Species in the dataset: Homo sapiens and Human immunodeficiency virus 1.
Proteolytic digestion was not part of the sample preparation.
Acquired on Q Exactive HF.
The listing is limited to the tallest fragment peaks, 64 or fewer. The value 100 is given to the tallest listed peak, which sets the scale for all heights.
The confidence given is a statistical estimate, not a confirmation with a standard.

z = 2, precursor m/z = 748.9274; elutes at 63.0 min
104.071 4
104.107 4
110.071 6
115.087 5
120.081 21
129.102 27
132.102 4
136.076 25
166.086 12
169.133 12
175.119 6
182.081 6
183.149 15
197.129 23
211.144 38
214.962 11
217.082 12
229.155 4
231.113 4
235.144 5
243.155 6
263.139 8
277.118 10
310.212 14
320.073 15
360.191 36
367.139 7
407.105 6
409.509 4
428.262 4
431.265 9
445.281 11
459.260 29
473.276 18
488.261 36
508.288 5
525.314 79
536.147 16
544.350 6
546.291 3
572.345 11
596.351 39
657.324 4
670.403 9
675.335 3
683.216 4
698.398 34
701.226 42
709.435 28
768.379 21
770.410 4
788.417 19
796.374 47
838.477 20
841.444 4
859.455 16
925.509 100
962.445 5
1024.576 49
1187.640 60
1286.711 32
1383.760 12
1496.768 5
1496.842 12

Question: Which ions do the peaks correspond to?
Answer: 175.119 (y1 +R), 428.262 (y4 +PGV), 525.314 (y5 +P), 596.351 (y6 +A), 709.435 (y7 +I), 838.477 (y8 +E), 925.509 (y9 +S), 1024.576 (y10 +V), 1187.640 (y11 +Y), 1286.711 (y12 +V), 1383.760 (y13 +P), 211.144 (b2 +IP), 310.212 (b3 +V), 473.276 (b4 +Y), 572.345 (b5 +V), 788.417 (b7 +SE), 508.288 (y5-NH3), 770.410 (b7-H2O), 183.149 (a2), 445.281 (a4), 544.350 (a5), 1496.842 (precursor), 169.133 (internal-PV-CO), 197.129 (internal-PV), 217.082 (internal-SE), 235.144 (internal-VY-CO), 263.139 (internal-VY), 360.191 (internal-PVY), 459.260 (internal-PVYV), 546.291 (internal-PVYVS), 675.335 (internal-PVYVSE), 136.076 (imm Y)

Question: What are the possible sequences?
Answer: IPVYVSEIAPPGVR, 0.99

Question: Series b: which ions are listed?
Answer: b2, b3, b4, b5 and b7.

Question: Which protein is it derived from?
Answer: Solute carrier family 2, facilitated glucose transporter member 6 (SLC2A6, Q9UGQ3, Homo sapiens), residues 153 to 166.